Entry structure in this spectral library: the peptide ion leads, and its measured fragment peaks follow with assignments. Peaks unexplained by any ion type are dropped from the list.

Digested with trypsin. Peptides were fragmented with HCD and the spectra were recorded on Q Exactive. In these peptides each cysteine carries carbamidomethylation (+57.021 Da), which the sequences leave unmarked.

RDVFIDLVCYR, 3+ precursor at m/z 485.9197
859.467 | 11 [b7]; 825.391 | 29 [y6];
746.384 | 100 [b6]; 710.366 | 24 [y5];
631.361 | 12 [b5]; 603.361 | 21 [a5];
597.281 | 55 [y4]; 518.273 | 73 [b4];
498.214 | 65 [y3]; 490.278 | 43 [a4];
481.189 | 14 [y3-NH3]; 371.205 | 28 [b3];
343.209 | 8 [a3]; 338.182 | 12 [y2];
321.156 | 10 [y2-NH3]; 272.136 | 19 [b2];
260.107 | 6 [int. VC]; 229.118 | 17 [int. ID];
201.124 | 83 [int. ID-CO]
Reliability: confident

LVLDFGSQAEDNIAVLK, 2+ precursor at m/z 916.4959
1244.658 | 26 [y12]; 1187.632 | 6 [y11];
1083.575 | 8 [y10-NH3]; 972.543 | 29 [y9];
901.504 | 18 [y8]; 772.464 | 8 [y7];
657.431 | 7 [y6]; 441.273 | 7 [b4];
430.302 | 32 [y4]; 376.188 | 15 [int. LDF];
328.188 | 15 [int. VLD]; 320.126 | 7 [int. DFG];
299.172 | 6 [int. NIA]; 263.103 | 16 [int. DF];
260.197 | 30 [y2]; 242.187 | 6 [y2-H2O];
235.108 | 7 [int. DF-CO]; 230.078 | 8 [int. DN];
229.119 | 19 [int. LD]; 228.134 | 15 [int. NI];
213.160 | 74 [b2]; 201.124 | 8 [int. LD-CO];
185.165 | 100 [a2]; 185.129 | 7 [int. IA]
Reliability: confident

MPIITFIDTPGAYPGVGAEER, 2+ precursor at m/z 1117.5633
1779.857 | 22 [y17]; 1531.739 | 17 [y15];
1418.652 | 38 [y14]; 1303.626 | 57 [y13];
1285.622 | 4 [y13-H2O]; 1202.581 | 100 [y12];
1105.527 | 10 [y11]; 1048.514 | 9 [y10];
977.468 | 16 [y9]; 814.407 | 57 [y8];
797.378 | 11 [y8-NH3]; 561.263 | 12 [y5];
556.317 | 10 [b5]; 538.307 | 13 [b5-H2O];
455.268 | 19 [b4]; 427.275 | 11 [a4];
425.277 | 12 [int. PIIT]; 362.210 | 10 [int. ITF];
344.200 | 4 [int. ITF-H2O]; 342.186 | 93 [b3];
324.229 | 26 [int. PII]; 324.176 | 10 [b3-H2O];
304.162 | 17 [y2]; 249.123 | 4 [int. TF];
229.101 | 13 [b2]; 211.144 | 36 [int. PI];
201.106 | 11 [a2]; 183.149 | 30 [int. PI-CO]
Reliability: confident

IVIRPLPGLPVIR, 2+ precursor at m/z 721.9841
1213.796 | 10 [y11-NH3]; 961.622 | 100 [y9];
959.646 | 45 [b9]; 931.650 | 32 [a9];
864.572 | 7 [y8]; 846.559 | 19 [b8];
751.488 | 27 [y7]; 484.329 | 7 [y4];
482.348 | 25 [b4]; 467.298 | 10 [y4-NH3];
271.179 | 8 [y2-NH3]; 213.160 | 27 [b2];
211.146 | 4 [int. PL]; 197.129 | 13 [int. PV];
185.165 | 27 [a2]
Reliability: confident